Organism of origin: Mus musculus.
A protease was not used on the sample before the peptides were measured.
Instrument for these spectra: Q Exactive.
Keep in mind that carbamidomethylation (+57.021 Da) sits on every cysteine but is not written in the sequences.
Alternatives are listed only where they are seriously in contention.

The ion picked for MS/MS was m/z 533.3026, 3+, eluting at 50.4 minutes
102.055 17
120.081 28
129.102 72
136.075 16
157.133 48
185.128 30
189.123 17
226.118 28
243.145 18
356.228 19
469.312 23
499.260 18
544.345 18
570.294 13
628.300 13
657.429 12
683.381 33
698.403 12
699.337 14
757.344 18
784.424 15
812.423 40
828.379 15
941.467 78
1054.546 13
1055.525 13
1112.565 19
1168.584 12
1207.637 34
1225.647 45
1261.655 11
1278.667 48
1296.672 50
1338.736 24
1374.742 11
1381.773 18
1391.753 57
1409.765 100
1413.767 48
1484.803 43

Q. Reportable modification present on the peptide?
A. No, none.

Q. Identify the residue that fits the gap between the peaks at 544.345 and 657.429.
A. For a gap of 113.084, the match is leucine or isoleucine (L/I), with residue mass 113.084.

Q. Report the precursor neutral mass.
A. 1596.886 Da, obtained as 3 × (m/z − 1.00728).

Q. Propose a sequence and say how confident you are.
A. {"LAIRNDEELNKLLG": "99%"}

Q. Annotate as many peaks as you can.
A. {"1409.765": "b12", "941.467": "b8", "1391.753": "b12-H2O", "157.133": "a2", "1278.667": "b11-H2O", "1413.767": "y12", "1484.803": "y13", "812.423": "b7", "683.381": "b6", "185.128": "b2", "469.312": "LNKL internal", "356.228": "LNK internal", "243.145": "NK internal", "544.345": "y5", "1381.773": "a12", "499.260": "IRND internal", "189.123": "y2", "102.055": "E immonium", "784.424": "a7", "1054.546": "b9", "1168.584": "b10", "657.429": "y6"}

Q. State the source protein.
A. Histone H2A type 1-B (H2ac4, C0HKE1), residues 86 to 99 (other genes whose proteins hold it: 9).

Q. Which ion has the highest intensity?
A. The ion b12 gives the peak at m/z 1409.765; it corresponds to the first 12 residues (LAIRNDEELNKL), charge 1+.